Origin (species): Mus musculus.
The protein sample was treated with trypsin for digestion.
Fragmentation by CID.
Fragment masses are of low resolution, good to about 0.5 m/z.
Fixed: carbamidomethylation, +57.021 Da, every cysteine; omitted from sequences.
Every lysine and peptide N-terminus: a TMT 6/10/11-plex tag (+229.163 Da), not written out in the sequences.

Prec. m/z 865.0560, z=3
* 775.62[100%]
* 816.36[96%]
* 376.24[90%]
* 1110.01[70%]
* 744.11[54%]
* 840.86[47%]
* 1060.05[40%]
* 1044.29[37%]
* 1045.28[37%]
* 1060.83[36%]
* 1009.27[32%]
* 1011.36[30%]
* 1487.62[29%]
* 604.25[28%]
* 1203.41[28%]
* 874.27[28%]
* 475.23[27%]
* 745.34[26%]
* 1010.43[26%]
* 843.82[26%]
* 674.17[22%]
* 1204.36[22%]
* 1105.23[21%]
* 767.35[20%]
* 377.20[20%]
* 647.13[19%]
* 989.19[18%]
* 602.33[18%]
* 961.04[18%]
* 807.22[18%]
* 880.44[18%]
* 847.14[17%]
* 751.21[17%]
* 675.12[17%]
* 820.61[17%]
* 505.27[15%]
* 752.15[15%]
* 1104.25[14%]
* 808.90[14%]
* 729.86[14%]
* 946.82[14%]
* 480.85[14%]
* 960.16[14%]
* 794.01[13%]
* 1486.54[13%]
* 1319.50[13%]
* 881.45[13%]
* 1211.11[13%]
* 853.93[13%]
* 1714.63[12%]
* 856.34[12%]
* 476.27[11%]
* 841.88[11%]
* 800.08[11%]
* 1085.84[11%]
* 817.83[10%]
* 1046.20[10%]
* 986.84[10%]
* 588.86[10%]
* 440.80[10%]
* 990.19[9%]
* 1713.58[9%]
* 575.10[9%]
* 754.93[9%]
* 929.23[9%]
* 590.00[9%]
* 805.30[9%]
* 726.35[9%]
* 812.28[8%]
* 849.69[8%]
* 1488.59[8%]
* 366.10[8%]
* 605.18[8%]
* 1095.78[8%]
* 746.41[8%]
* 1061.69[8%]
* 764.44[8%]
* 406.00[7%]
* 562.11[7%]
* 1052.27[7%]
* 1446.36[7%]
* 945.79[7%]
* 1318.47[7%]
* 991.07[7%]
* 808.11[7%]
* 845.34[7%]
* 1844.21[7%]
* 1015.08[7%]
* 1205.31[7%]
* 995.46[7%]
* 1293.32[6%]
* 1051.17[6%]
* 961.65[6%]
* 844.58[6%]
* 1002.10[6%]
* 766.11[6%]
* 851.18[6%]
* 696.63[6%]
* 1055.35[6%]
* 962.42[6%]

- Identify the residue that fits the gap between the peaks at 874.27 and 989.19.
  The interval measures 114.92 and matches aspartate (D), residue mass 115.03.

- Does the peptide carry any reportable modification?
  Yes; phosphorylation on S11 and oxidation on M15.

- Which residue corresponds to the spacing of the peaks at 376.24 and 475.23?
  The residue mass of valine (V) is 99.07, which matches the gap of 98.99.

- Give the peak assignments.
  y1 376.24; y1 13C 377.20; y5++ 440.80; y2 475.23; y2 13C 476.27; y6++ 505.27; b3 575.10; b9++ 602.33; y3 604.25; y3 13C 605.18; b4 674.17; b12-H3PO4++ 744.11; y4 751.21; y12-H2O++ 851.18; b6-H2O 856.34; b6 874.27; y5 880.44; y14++ 960.16; b7 989.19; b7 13C 990.19; b15++ 995.46; y6 1009.27; y6 13C 1010.43; b16++ 1060.05; b8 1104.25; b9 1203.41; b9 13C 1204.36; b10 1318.47; b12-H3PO4 1486.54; b13 1713.58

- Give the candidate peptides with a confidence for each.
  ETDVAEDDVDS[Phospho]VEEM[Oxidation]EVK (confidence 99%)

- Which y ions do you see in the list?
  y1, y2, y3, y4, y5, y6 and y14.

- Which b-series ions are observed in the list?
  b3, b4, b6, b7, b8, b9, b10, b13, b15 and b16.

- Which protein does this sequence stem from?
  Pre-rRNA-processing protein TSR2 homolog (Tsr2, H7BWY8), residues 133 to 150.